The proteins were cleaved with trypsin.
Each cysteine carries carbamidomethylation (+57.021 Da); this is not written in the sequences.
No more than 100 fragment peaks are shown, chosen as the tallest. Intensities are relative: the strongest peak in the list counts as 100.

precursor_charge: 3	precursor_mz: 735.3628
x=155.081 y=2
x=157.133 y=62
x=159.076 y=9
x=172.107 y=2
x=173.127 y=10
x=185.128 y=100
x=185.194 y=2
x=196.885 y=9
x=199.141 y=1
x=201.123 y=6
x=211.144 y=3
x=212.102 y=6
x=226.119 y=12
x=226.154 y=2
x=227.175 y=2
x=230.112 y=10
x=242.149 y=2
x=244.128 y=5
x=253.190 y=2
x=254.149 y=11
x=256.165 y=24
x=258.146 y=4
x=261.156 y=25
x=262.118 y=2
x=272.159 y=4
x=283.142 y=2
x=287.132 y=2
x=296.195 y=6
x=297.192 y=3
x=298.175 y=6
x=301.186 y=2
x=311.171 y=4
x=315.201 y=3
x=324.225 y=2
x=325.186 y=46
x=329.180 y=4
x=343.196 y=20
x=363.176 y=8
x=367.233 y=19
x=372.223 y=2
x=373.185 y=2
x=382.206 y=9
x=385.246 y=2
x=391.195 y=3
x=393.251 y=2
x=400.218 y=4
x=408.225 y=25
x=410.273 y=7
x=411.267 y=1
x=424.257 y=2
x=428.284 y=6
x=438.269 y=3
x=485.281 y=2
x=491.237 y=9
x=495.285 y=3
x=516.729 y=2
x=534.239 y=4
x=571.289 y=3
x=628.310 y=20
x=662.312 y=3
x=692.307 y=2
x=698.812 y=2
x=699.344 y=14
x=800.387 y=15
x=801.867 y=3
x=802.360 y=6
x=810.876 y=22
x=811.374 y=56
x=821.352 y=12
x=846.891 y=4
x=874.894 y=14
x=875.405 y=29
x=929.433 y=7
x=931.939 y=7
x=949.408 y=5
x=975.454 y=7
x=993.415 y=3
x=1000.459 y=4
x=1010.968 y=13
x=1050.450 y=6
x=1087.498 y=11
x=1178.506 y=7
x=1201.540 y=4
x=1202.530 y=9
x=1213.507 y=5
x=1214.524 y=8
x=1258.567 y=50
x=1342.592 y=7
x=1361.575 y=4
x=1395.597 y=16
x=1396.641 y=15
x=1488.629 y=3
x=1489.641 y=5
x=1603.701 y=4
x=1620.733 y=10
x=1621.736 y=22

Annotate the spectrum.
185.128 b2, 157.133 a2, 1258.567 y12, 325.186 b4-H2O, 408.225 y3, 261.156 y2, 256.165 b3, 810.876 y16^2, 628.310 y5, 343.196 b4, 800.387 y7, 699.344 y6, 874.894 y18^2, 226.119 internal-GAP, 1087.498 y10, 254.149 internal-ASI-H2O, 173.127 internal-SI-CO, 1620.733 y16, 230.112 internal-AAS, 159.076 internal-AS, 363.176 internal-PGAH, 929.433 y8, 212.102 internal-AAS-H2O, 802.360 y16-NH3^2, 201.123 internal-SI, 244.128 y2-NH3, 534.239 internal-PGAHGN, 1000.459 y9, 258.146 internal-SIG, 1201.540 y11, 272.159 internal-ASI, 1603.701 y16-NH3, 329.180 internal-ASIG, 438.269 b5-H2O, 391.195 y3-NH3, 495.285 b6-H2O, 315.201 a4, 571.289 y4, 801.867 y16-H2O^2, 283.142 internal-GAPG, 262.118 internal-FN, 242.149 internal-IGA, 155.081 internal-PG

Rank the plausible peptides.
1) LAASIGAPGAHGNSAETAGYFNK [99%]

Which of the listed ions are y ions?
y2, y3, y4, y5, y6, y7, y8, y9, y10, y11, y12, y16 and y18.